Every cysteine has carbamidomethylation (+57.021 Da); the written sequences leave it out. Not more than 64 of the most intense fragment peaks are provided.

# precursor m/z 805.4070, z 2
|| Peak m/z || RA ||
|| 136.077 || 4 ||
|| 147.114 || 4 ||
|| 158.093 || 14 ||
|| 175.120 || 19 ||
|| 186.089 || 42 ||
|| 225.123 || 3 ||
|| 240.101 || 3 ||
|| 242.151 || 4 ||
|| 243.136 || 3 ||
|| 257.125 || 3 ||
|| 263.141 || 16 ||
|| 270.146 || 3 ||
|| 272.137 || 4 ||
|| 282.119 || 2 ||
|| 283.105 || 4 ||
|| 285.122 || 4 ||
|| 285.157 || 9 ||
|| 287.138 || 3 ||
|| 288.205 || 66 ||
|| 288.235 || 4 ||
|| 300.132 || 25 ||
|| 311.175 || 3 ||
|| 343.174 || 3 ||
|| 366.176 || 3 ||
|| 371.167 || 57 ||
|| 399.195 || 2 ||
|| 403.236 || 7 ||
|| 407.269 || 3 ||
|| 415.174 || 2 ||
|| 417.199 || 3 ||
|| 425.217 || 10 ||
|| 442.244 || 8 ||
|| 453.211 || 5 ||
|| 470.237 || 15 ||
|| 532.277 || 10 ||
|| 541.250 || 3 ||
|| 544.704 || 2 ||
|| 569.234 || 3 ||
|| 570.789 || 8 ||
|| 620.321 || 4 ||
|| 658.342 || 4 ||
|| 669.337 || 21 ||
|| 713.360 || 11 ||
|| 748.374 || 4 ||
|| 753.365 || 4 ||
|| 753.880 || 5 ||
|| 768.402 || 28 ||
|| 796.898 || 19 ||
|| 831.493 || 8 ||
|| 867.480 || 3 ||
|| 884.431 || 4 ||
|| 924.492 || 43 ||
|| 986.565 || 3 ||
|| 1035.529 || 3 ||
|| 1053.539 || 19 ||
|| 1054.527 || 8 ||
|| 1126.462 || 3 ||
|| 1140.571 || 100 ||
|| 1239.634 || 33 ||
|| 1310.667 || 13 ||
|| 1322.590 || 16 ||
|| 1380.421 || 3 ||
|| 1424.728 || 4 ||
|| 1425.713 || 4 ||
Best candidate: NANAVSEGVVHEDLR
Posterior probability: 99%
PTMs: none; Formula: C66H108N22O25; Cleavages seen: 14 of 14
Peak identities: a2 = 158.09; y1 = 175.12; b2 = 186.09; int. ANA = 257.13; a3 = 272.14; b3-H2O = 282.12; b3-NH3 = 283.11; int. NAV = 285.16; y2 = 288.21; b3 = 300.13; a4 = 343.17; b4 = 371.17; y3 = 403.24; a5 = 442.24; b5-NH3 = 453.21; b5 = 470.24; y4 = 532.28; y10 2+ = 570.79; y11 2+ = 620.32; y5 = 669.34; y14 2+ = 748.37; y6 = 768.40; parent-NH3 2+ = 796.90; y7 = 867.48; y8 = 924.49; y9-H2O = 1035.53; y9 = 1053.54; y10 = 1140.57; y11 = 1239.63; y12 = 1310.67; b13 = 1322.59; y13 = 1424.73

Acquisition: Taxon: Homo sapiens. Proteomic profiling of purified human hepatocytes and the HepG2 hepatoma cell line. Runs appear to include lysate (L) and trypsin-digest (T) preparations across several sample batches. Tandem mass spectra were obtained by HCD.